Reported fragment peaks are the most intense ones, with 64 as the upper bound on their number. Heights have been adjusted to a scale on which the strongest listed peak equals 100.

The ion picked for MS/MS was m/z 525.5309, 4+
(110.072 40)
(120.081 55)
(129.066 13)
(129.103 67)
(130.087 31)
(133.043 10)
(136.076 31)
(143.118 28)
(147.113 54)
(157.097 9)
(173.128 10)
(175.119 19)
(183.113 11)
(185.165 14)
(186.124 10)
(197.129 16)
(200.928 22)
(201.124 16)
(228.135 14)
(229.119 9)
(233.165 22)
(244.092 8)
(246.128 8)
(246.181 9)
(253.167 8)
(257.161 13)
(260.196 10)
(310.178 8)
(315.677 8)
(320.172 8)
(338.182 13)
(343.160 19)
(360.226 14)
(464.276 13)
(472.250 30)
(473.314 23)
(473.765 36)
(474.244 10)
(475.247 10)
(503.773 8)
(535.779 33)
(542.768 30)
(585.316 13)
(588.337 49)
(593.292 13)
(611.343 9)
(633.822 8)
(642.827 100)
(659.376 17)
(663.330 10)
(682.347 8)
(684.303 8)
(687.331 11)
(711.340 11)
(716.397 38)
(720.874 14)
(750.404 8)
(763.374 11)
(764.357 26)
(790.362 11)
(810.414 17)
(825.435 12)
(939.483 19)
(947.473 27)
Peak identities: 110.072 -> imm H, 129.066 -> internal GA, 129.103 -> y1-H2O, 130.087 -> y1-NH3, 147.113 -> y1, 157.097 -> internal VG, 173.128 -> a2, 183.113 -> b2-H2O, 201.124 -> b2, 228.135 -> internal LN, 229.119 -> b4-H2O++, 244.092 -> internal QD, 246.181 -> y2, 320.172 -> b3-H2O, 338.182 -> b3, 343.160 -> internal QDV, 360.226 -> y3, 473.314 -> y4, 475.247 -> b4, 535.779 -> b9++, 585.316 -> b10++, 588.337 -> y5, 633.822 -> b11-H2O++, 642.827 -> b11++, 659.376 -> y6, 716.397 -> y7, 720.874 -> b13++
Peptide: VTHHVRPQDVDVGADLNVK (confidence 0.99)
Error: +1.2 ppm; Matched intensity: 52%; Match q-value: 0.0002; From protein: Apolipophorin (GEV33_014302, A0A8J6LD42); Position in protein: 1347-1365; Organism: Tenebrio molitor; Neutral mass: 2098.094 Da

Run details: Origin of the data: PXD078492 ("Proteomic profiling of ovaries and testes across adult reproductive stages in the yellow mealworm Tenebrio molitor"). The specimen is from Tenebrio molitor. Recorded for this sample: material: ovary; time: 1 days post-eclosion. Proteolysis was carried out with trypsin. Instrument: Q Exactive HF, HCD.